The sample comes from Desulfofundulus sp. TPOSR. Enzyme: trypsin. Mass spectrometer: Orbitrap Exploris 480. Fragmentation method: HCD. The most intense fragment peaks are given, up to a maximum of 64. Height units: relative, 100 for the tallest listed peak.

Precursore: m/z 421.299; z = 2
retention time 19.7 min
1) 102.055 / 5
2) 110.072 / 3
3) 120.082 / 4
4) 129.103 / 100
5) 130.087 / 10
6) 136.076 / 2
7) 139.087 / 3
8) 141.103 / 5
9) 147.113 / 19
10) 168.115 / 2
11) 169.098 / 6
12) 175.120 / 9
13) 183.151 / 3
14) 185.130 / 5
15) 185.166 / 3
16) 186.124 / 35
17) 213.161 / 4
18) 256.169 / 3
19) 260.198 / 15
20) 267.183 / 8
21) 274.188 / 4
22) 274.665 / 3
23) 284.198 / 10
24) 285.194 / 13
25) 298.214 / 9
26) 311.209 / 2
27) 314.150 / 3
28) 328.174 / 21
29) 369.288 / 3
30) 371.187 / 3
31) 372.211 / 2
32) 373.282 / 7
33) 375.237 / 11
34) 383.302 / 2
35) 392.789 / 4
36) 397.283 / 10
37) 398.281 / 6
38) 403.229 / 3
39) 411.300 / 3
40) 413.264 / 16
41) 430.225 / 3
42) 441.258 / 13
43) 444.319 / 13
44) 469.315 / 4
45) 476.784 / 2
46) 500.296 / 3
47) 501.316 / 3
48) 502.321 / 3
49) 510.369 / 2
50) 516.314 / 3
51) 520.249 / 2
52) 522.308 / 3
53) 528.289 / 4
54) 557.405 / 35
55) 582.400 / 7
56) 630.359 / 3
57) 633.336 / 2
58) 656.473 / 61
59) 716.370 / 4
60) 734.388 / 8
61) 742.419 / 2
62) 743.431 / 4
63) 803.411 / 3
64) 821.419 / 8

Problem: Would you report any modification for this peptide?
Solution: No, none to report.

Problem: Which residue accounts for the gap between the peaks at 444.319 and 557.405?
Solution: The peaks are 113.086 apart, matching leucine or isoleucine (L/I) with residue mass 113.084.

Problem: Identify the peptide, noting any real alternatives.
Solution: GKVLALLK - 0.99

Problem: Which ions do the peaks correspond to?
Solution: y1-H2O at 129.103, y1-NH3 at 130.087, y1 at 147.113, b2-H2O at 168.115, b2-NH3 at 169.098, internal LA at 185.130, internal VL-CO at 185.166, b2 at 186.124, internal VL at 213.161, y2 at 260.198, b3-H2O at 267.183, internal VLA at 284.198, b3 at 285.194, internal LAL at 298.214, y3 at 373.282, y7++ at 392.789, internal VLAL at 397.283, b4 at 398.281, internal LALL at 411.300, y4 at 444.319, b5 at 469.315, y5 at 557.405, b6 at 582.400, y6 at 656.473

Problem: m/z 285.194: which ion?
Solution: At m/z 285.194 the ion is b3, which denotes the first 3 residues (GKV), charge 1+.

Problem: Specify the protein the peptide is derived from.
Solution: Alanine--tRNA ligase (alaS, A0A1M6ID53, Desulfofundulus thermosubterraneus), residues 467 to 474.

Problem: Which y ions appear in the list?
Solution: y1, y2, y3, y4, y5, y6 and y7.

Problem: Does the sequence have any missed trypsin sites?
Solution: 1; cleavage was missed after K2.